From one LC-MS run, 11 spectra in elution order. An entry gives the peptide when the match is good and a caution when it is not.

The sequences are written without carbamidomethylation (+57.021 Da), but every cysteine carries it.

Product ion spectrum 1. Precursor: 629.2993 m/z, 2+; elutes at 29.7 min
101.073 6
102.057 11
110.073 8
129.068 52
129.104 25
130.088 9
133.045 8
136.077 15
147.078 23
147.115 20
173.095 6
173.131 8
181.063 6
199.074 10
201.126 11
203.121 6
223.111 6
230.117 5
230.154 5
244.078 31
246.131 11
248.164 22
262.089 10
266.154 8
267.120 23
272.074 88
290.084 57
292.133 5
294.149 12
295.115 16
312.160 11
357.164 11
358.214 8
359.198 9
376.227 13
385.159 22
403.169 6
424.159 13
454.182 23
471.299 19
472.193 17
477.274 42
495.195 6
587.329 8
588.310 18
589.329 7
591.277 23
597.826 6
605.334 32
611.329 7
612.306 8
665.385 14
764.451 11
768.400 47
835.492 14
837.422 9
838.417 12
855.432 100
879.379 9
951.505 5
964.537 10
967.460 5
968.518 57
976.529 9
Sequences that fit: {"ECLSYQTQTK": "99%"}
Peak identities: 147.115: y1; 248.164: y2; 376.227: y3; 477.274: y4; 605.334: y5; 768.400: y6; 855.432: y7; 968.518: y8; 290.084: b2; 403.169: b3; 129.104: y1-H2O; 130.088: y1-NH3; 230.154: y2-H2O; 358.214: y3-H2O; 359.198: y3-NH3; 587.329: y5-H2O; 588.310: y5-NH3; 837.422: y7-H2O; 272.074: b2-H2O; 385.159: b3-H2O; 472.193: b4-H2O; 102.057: a1; 262.089: a2; 173.131: int LS-CO; 201.126: int LS; 230.117: int QT; 292.133: int YQ; 101.073: Q immonium; 133.045: C(cam) immonium; 136.077: Y immonium
Likely co-fragmented peptide: M(ox)FEAVGHPVQK, charge 2, m/z 629.83; its peaks: 295.115: b2; 424.159: b3; 471.299: y4; 495.195: b4; 665.385: y6; 764.451: y7; 835.492: y8; 964.537: y9

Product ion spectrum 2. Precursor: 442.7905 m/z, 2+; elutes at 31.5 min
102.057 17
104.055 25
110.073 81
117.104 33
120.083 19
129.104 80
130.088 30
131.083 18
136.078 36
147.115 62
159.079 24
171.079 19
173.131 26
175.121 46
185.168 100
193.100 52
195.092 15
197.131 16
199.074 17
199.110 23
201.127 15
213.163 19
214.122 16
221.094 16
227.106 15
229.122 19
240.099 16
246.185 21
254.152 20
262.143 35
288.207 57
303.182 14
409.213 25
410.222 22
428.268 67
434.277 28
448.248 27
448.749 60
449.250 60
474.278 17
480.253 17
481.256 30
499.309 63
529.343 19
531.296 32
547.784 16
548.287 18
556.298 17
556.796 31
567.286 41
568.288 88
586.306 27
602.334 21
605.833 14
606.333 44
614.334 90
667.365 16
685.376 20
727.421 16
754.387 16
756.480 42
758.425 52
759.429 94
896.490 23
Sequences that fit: {"KGGLPVSVK": "90%"}
Peak identities: 147.115: y1; 246.185: y2; 529.343: y5; 130.088: y1-NH3

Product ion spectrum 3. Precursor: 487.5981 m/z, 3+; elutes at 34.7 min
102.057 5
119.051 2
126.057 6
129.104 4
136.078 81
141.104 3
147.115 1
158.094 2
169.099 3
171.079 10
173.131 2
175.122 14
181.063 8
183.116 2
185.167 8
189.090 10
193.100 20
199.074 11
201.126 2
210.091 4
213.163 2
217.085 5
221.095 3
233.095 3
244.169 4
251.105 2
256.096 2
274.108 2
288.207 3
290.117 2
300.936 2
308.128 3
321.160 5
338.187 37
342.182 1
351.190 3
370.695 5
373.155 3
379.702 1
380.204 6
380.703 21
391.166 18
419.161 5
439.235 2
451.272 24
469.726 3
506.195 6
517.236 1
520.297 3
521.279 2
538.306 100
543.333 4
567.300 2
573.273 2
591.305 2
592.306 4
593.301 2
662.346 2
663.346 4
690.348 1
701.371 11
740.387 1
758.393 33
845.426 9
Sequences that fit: {"EVVDTVKTEGDLR": "90%"}
Peak identities: 175.122: y1; 288.207: y2; 690.348: y6; 567.300: y10++; 158.094: y1-NH3; 102.057: a1; 201.126: a2

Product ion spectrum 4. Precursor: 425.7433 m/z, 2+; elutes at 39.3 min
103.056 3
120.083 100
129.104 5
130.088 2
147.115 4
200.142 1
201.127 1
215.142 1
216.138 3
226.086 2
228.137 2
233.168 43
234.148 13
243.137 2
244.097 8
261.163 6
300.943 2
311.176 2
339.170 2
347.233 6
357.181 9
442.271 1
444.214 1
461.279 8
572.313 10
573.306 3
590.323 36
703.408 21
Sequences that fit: {"FLENLSK": "99%"}
Peak identities: 147.115: y1; 234.148: y2; 347.233: y3; 461.279: y4; 590.323: y5; 703.408: y6; 261.163: b2; 129.104: y1-H2O; 130.088: y1-NH3; 216.138: y2-H2O; 572.313: y5-H2O; 233.168: a2; 200.142: int NL-CO; 201.127: int LS; 215.142: int LE-CO; 226.086: int EN-H2O; 228.137: int NL; 243.137: int LE; 244.097: int EN; 339.170: int LEN-H2O; 357.181: int LEN; 444.214: int ENLS; 120.083: F immonium

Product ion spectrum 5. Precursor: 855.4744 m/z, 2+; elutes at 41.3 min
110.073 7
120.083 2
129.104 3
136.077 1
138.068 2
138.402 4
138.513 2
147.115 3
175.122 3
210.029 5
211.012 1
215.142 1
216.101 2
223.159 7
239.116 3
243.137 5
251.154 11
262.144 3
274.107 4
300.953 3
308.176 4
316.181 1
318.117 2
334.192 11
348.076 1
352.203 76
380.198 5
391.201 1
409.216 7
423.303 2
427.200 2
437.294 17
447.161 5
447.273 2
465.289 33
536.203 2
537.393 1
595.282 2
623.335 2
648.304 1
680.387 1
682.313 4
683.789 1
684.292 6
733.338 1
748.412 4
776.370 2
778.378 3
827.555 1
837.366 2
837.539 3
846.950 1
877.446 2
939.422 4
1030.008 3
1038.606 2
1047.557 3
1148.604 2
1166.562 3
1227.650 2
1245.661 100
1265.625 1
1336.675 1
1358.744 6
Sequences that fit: {"LTHIPTGLVTASQSER": "99%"}
Peak identities: 175.122: y1; 391.201: y3; 778.378: y7; 877.446: y8; 1047.557: y10; 1148.604: y11; 1245.661: y12; 623.335: y12++; 1358.744: y13; 748.412: y14++; 215.142: b2; 352.203: b3; 465.289: b4; 1227.650: y12-H2O; 334.192: b3-H2O; 447.273: b4-H2O; 437.294: a4; 216.101: int SQ; 223.159: int HI-CO; 239.116: int TH; 251.154: int HI; 110.073: H immonium

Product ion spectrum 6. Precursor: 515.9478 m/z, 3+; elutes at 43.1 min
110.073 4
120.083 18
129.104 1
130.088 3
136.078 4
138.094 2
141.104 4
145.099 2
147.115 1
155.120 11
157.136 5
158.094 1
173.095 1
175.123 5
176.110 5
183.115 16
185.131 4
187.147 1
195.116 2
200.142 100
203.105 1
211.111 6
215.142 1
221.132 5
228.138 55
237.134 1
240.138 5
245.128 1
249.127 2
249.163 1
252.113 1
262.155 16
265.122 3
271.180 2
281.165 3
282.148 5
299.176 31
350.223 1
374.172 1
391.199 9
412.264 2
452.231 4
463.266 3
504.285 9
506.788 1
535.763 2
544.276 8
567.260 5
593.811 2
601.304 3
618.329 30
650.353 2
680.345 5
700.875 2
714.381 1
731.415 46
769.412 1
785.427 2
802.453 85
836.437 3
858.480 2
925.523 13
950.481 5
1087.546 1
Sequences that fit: {"TTYLQTWHGTPLK": "60%"}
Peak identities: 147.115: y1; 203.105: b2; 129.104: y1-H2O; 130.088: y1-NH3; 249.163: y5-H2O++; 714.381: y12-NH3++; 535.763: b9-H2O++; 110.073: H immonium; 136.078: Y immonium

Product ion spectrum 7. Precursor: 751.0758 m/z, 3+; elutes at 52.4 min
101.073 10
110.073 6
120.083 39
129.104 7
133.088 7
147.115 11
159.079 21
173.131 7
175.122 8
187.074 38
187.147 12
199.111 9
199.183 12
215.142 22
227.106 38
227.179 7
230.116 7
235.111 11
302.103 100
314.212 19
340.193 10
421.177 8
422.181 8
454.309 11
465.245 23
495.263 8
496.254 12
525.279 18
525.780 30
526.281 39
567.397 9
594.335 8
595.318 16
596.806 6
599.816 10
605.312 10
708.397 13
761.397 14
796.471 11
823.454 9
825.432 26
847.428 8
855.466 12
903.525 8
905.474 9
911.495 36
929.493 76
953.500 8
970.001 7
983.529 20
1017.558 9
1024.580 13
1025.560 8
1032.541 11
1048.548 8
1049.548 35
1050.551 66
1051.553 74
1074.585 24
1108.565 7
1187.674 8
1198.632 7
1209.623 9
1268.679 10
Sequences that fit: {"MNHIVLFQPEIPANTGNISR": "90%"}
Peak identities: 175.122: y1; 761.397: y7; 929.493: y9; 465.245: y9++; 1268.679: y12; 595.318: b5; 708.397: b6; 855.466: b7; 983.529: b8; 1209.623: b10; 605.312: b10++; 1024.580: y10-H2O; 1025.560: y10-NH3; 596.806: b10-NH3++; 340.193: int PEI; 101.073: Q immonium; 110.073: H immonium; 120.083: F immonium

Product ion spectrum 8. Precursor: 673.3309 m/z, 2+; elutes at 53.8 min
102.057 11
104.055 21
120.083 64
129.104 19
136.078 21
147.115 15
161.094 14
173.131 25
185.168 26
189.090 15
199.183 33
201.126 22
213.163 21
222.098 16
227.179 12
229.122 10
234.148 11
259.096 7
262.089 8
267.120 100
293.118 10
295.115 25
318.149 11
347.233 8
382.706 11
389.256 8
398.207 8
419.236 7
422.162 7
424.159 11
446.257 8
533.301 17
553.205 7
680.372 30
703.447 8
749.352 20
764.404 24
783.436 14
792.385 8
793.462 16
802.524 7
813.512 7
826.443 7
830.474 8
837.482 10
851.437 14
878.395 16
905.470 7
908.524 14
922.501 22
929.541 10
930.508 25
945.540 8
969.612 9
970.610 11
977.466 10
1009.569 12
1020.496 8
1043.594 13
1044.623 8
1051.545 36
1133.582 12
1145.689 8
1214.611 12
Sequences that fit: {"MYEEIFSGLEK": "99%"}
Peak identities: 147.115: y1; 533.301: y5; 680.372: y6; 793.462: y7; 922.501: y8; 1051.545: y9; 1214.611: y10; 295.115: b2; 424.159: b3; 553.205: b4; 129.104: y1-H2O; 905.470: y8-NH3; 267.120: a2; 422.162: int YEE; 102.057: E immonium; 104.055: M immonium; 120.083: F immonium; 136.078: Y immonium

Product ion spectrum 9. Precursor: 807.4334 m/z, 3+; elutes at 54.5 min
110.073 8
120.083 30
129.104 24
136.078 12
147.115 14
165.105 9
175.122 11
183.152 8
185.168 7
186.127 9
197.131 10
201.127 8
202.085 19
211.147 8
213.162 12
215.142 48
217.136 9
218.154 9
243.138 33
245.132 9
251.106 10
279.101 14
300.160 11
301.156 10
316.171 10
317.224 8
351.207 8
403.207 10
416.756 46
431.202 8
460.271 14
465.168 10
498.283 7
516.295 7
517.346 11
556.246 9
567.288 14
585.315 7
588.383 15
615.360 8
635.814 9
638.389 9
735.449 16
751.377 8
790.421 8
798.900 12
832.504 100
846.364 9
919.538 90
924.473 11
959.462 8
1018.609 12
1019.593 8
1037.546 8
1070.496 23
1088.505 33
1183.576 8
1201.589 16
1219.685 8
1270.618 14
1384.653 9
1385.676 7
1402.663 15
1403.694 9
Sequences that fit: {"EIIYTHSDEISNVSPFASIVAK": "90%"}
Peak identities: 147.115: y1; 218.154: y2; 317.224: y3; 517.346: y5; 588.383: y6; 735.449: y7; 832.504: y8; 416.756: y8++; 919.538: y9; 460.271: y9++; 1018.609: y10; 1219.685: y12; 243.138: b2; 959.462: b8; 1088.505: b9; 1201.589: b10; 1402.663: b12; 751.377: b13++; 129.104: y1-H2O; 201.127: y2-NH3; 1070.496: b9-H2O; 1183.576: b10-H2O; 1270.618: b11-H2O; 635.814: b11-H2O++; 1384.653: b12-H2O; 215.142: a2; 185.168: int IV-CO; 202.085: int SN; 213.162: int IV; 217.136: int PF-CO; 245.132: int PF; 301.156: int SNV; 316.171: int PFA; 615.360: int PFASIV; 110.073: H immonium; 120.083: F immonium; 136.078: Y immonium

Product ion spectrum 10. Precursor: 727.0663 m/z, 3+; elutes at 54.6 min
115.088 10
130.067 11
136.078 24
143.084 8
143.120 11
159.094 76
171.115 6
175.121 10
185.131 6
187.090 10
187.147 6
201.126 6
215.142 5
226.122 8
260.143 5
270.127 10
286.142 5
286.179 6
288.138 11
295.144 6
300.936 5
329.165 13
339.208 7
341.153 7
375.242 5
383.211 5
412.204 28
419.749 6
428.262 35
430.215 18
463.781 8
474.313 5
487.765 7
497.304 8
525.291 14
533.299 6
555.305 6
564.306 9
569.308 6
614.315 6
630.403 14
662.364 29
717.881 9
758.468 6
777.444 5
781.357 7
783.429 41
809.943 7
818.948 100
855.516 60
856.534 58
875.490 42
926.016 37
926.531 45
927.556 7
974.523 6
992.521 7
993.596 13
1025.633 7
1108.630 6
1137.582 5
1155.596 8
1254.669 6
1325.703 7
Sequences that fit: {"AAWTIALESQDHPTALVLSR": "99%"}
Peak identities: 175.121: y1; 375.242: y3; 474.313: y4; 856.534: y8; 993.596: y9; 497.304: y9++; 1108.630: y10; 662.364: y12++; 783.429: y14++; 818.948: y15++; 875.490: y16++; 926.016: y17++; 143.084: b2; 329.165: b3; 430.215: b4; 717.881: y13-H2O++; 809.943: y15-H2O++; 412.204: b4-H2O; 525.291: b5-H2O; 115.088: a2; 185.131: int IA; 187.147: int TI-CO; 201.126: int LS; 215.142: int TI; 260.143: int WT-CO; 270.127: int WT-H2O; 286.179: int TIA; 288.138: int WT; 159.094: W immonium
Likely co-fragmented peptide: IGDIGHAIQSYVAPQGLSVVR, charge 3, m/z 727.41; its peaks: 171.115: b2; 286.142: b3; 630.403: y6; 758.468: y7; 855.516: y8; 1155.596: b11; 1254.669: b12; 1325.703: b13

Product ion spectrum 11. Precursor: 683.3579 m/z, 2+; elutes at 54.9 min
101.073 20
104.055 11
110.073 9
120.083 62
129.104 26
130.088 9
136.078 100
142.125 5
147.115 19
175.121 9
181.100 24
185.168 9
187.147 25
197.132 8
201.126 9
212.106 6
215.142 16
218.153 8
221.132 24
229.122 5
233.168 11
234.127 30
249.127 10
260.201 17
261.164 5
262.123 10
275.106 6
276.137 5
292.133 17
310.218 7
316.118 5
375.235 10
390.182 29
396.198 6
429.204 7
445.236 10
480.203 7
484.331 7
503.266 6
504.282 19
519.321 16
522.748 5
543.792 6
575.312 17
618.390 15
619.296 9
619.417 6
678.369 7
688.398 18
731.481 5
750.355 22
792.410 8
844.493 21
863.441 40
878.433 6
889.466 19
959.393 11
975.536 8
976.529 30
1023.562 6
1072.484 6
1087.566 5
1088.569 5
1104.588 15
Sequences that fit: {"NFQILMDESIR": "99%"}
Peak identities: 175.121: y1; 375.235: y3; 504.282: y4; 750.355: y6; 863.441: y7; 976.529: y8; 1104.588: y9; 262.123: b2; 390.182: b3; 503.266: b4; 1087.566: y9-NH3; 543.792: y9-H2O++; 234.127: a2; 101.073: Q immonium; 104.055: M immonium; 120.083: F immonium; 1088.569: y9-NH3 iso1
Likely co-fragmented peptide: YQEAQHSDIMGVLAEDIK, charge 3, m/z 683.01; its peaks: 147.115: y1; 260.201: y2; 292.133: b2; 575.312: y5; 688.398: y6; 844.493: y8; 959.393: b8; 975.536: y9; 1072.484: b9

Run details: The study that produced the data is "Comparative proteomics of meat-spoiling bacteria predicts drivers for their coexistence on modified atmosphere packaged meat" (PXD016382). Proteins were subjected to digestion with trypsin. Instrument = Q Exactive HF-X; fragmentation = HCD.